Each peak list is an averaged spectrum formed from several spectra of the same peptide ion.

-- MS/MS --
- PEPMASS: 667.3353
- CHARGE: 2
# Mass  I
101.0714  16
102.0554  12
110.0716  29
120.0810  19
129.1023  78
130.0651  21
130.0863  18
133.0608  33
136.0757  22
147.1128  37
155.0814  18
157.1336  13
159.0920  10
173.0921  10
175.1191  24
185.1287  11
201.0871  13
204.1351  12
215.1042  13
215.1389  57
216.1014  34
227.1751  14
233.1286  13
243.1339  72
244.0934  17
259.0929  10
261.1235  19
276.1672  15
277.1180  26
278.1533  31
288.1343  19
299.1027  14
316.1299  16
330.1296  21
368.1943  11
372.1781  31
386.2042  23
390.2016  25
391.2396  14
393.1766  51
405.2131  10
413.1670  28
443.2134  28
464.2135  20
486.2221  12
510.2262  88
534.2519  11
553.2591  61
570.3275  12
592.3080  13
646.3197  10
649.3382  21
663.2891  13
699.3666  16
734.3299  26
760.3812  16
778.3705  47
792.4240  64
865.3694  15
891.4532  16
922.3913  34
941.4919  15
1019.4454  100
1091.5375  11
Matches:
  IEEALGEKAPYN 99%
Molecular formula: C59H92N14O21; Share of listed intensity explained: 29%; Backbone bonds with an ion: 8 of 11; Protein: Enolase (eno, P0A6P9); Position in protein: 412-423; Protein's organism: Escherichia coli; Stretches of unproven order: I1-E2, G6-E7, P10-Y11
Assigned peaks: 133.0608 = y1; 393.1766 = y3; 464.2135 = y4; 592.3080 = y5; 778.3705 = y7; 891.4532 = y8; 1091.5375 = y10; 243.1339 = b2; 372.1781 = b3; 443.2134 = b4; 941.4919 = b9; 215.1389 = a2; 330.1296 = int(EEA); 386.2042 = int(GEKA); 102.0554 = E immonium; 136.0757 = Y immonium

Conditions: Sample species: Escherichia coli. Fragmented by HCD.